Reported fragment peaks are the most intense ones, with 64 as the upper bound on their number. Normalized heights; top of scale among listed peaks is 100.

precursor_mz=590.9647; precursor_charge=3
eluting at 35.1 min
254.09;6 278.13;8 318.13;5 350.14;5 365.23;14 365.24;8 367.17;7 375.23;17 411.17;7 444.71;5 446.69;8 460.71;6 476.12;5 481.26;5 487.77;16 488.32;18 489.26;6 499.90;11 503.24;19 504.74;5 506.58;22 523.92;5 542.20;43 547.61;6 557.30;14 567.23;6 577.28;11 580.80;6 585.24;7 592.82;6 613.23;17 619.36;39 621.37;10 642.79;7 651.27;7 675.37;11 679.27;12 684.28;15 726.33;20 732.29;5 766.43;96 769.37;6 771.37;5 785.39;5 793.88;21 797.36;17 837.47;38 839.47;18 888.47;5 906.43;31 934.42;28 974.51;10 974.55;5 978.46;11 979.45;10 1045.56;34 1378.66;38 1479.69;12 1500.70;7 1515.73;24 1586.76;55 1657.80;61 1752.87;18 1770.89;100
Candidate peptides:
  LAAHSMDAHAFMLTVR: 0.99
PTMs: none | Formula: C77H123N23O21S2 | Calculated mass: 1769.8705 Da | Error: +1.0 ppm | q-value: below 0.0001 | Organism: Caulobacter vibrioides | Residues whose order the peaks leave open: S5-M6, T14-R16
Fragment ions:
367.17,internal-AAHS
375.23,y3
487.77,y8²⁺
488.32,y4
503.24,b10²⁺
580.80,y10²⁺
619.36,y5
726.33,b7
766.43,y6
769.37,a8
793.88,y14²⁺
797.36,b8
837.47,y7
906.43,a9
934.42,b9
974.51,y8
1045.56,y9
1378.66,y12
1479.69,b14-H2O
1515.73,y13
1586.76,y14
1657.80,y15
1770.89,parent

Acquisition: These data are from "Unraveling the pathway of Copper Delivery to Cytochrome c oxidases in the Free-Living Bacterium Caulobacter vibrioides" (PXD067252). The origin of the sample is Caulobacter vibrioides NA1000. Conditions of this sample: strain: NA1000; material: whole cells. Protein cleavage by trypsin. The mass spectrometer used for acquisition was timsTOF Pro.